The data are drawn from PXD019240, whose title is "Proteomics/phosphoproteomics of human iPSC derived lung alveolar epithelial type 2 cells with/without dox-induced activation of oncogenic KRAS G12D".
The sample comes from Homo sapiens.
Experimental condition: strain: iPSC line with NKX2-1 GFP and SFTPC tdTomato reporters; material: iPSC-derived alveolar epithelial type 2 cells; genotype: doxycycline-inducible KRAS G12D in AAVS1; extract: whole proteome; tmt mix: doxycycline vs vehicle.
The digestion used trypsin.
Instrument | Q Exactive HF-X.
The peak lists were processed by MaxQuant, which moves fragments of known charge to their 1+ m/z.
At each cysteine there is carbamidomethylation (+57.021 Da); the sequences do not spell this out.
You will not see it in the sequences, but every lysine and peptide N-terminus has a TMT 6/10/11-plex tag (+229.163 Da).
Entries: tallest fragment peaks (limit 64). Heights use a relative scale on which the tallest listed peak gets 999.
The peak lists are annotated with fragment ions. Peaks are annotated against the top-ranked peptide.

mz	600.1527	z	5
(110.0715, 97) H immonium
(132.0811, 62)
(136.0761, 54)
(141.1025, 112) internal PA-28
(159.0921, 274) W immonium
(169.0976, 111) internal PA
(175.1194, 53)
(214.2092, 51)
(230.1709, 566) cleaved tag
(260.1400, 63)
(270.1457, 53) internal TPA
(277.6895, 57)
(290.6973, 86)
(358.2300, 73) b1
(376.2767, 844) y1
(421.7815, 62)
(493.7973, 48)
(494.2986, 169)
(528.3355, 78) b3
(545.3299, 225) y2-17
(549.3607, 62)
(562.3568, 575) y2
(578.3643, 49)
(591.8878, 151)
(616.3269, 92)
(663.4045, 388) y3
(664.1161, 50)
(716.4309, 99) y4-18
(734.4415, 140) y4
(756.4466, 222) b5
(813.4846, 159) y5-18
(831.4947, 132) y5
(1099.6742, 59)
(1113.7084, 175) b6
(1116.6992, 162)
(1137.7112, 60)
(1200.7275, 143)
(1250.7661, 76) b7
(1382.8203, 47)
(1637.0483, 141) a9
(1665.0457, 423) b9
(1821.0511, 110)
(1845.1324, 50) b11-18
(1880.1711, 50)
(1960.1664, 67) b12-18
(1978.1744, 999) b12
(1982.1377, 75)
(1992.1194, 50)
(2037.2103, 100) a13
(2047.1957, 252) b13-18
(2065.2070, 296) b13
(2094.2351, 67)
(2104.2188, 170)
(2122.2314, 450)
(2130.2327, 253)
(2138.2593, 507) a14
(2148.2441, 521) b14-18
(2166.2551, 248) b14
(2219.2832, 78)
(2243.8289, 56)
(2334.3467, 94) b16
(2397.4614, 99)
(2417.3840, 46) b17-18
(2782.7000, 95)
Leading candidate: QGLLDKHGKPTDSTPATWK (99%)
Molecular formula: C124[13C]16H226N30[15N]4O37; Monoisotopic mass: 2995.7266 Da; Precursor error: +0.2 ppm; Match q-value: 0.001; Protein's organism: Homo sapiens; Measured neutral mass: 2995.727 Da; Residues the ladder does not order: G2-L3, L4-D5, G8-K9, P10-D12